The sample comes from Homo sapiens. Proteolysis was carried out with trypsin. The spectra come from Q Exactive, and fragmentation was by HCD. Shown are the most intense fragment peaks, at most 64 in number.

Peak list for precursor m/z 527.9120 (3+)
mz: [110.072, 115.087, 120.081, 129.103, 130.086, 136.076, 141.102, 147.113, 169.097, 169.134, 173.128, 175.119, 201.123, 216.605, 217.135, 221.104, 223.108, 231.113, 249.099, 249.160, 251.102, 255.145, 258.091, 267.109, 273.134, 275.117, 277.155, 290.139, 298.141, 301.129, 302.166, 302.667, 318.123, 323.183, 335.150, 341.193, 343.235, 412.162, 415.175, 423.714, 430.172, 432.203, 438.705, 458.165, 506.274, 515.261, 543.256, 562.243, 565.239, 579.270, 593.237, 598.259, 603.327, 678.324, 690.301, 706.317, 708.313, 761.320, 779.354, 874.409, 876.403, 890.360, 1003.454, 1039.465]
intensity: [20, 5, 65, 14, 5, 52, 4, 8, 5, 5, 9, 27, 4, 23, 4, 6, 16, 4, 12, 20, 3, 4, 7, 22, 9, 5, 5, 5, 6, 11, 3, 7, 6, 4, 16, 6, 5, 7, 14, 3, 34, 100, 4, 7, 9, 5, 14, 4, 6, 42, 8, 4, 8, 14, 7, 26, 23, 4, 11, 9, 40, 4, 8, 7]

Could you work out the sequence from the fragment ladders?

With m/z 527.9120 and charge 3+, the precursor has a neutral mass of 1580.714 Da.

We read the y series from the C-terminus, starting from water plus a proton (19.018):
y1 175.119: +156.101 = R
y2 335.150: +160.031 = C(+57.02)
y3 432.203: +97.053 = P
y4 579.270: +147.067 = F
y5 708.313: +129.043 = E
y6 779.354: +71.041 = A
y7 876.403: +97.049 = P
y8 1039.465: +163.062 = Y
MH+ minus the last y ion: 542.26 = a gap, not read here

b-ion ladder, read starting at the N-terminus, from a single proton (1.007):
b2 277.155: +276.148 = a gap that may be L/I + Y (this step gives no order)
b4 543.256: +266.101 = a gap that may be E + H (this step gives no order)
b5 706.317: +163.061 = Y
b7 874.409: +168.092 = a gap that may be A + P (this step gives no order)
b8 1003.454: +129.045 = E

Reading, N- to C-terminus: <276.148><266.101>YPAEFPC[Carbamidomethyl]R (unresolved stretches are given as masses).

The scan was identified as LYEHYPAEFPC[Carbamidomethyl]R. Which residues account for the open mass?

276.148 Da is LY, whose residues add up to 276.147.
266.101 Da is EH, whose residues add up to 266.102.
The peptide's calculated mass is 1580.708 Da.

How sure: 0.99
Fragment annotation:
- 110.072: immonium H
- 120.081: immonium F
- 136.076: immonium Y
- 141.102: internal PA-CO
- 169.097: internal PA
- 175.119: y(1)
- 216.605: y(3)++
- 249.099: internal EH-H2O
- 249.160: a(2)
- 258.091: internal PC[Carbamidomethyl]
- 267.109: internal EH
- 273.134: internal HY-CO
- 277.155: b(2)
- 290.139: y(4)++
- 298.141: internal PAE
- 301.129: internal HY
- 318.123: y(2)-NH3
- 335.150: y(2)
- 412.162: internal YEH-H2O
- 415.175: y(3)-NH3
- 430.172: internal YEH
- 432.203: y(3)
- 438.705: y(7)++
- 515.261: a(4)
- 543.256: b(4)
- 562.243: y(4)-NH3
- 579.270: y(4)
- 593.237: internal YEHY
- 678.324: a(5)
- 690.301: y(5)-H2O
- 706.317: b(5)
- 708.313: y(5)
- 779.354: y(6)
- 874.409: b(7)
- 876.403: y(7)
- 1003.454: b(8)
- 1039.465: y(8)